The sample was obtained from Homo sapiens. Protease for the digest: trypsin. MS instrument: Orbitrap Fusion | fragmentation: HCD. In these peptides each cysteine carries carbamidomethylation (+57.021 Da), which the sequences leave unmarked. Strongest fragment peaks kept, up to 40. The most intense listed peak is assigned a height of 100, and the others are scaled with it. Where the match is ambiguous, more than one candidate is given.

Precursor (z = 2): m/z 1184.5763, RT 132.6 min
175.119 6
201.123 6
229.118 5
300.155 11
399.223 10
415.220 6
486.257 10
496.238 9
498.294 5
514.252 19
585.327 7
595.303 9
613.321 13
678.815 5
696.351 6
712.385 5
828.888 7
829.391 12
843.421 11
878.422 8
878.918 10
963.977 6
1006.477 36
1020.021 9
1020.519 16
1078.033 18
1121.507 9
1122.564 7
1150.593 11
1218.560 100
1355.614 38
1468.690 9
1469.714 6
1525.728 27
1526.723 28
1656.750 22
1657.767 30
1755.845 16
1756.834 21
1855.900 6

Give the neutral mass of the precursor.
In daltons, 2367.138, from (m/z − 1.00728) × 2.

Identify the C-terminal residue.
It is arginine (R).

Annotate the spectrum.
175.12 = y1 +R | 595.30 = y4 +SFW | 696.35 = y5 +T | 1006.48 = y7 +YF | 1121.51 = y8 +D | 1218.56 = y9 +P | 1355.61 = y10 +H | 1468.69 = y11 +L | 1656.75 = y13 +MG | 828.89 = y13^2+ | 1755.85 = y14 +V | 878.42 = y14^2+ | 1020.02 = y17^2+ +LAV | 514.25 = b5 | 613.32 = b6 +V | 712.39 = b7 +V | 843.42 = b8 +M | 1150.59 = b11 +GLH | 1525.73 = b14 +PDY | 496.24 = b5-H2O | 1756.83 = b16-NH3 | 878.92 = b16-NH3^2+ | 486.26 = a5 | 585.33 = a6 | 201.12 = internal N[Deamidated]L-CO | 229.12 = internal N[Deamidated]L | 300.16 = internal N[Deamidated]LA | 399.22 = internal N[Deamidated]LAV | 829.39 = y13^2+ isotope | 1020.52 = y17^2+ isotope | 1526.72 = b14 isotope | 1657.77 = y13 isotope

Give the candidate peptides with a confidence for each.
VDN[Deamidated]LAVVMGLHPDYFTSFWR, probability 0.90

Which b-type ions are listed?
b5, b6, b7, b8, b11 and b14.

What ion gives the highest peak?
The peak at m/z 1218.560 is assigned to y9, which represents the last 9 residues (PDYFTSFWR), charge 1+.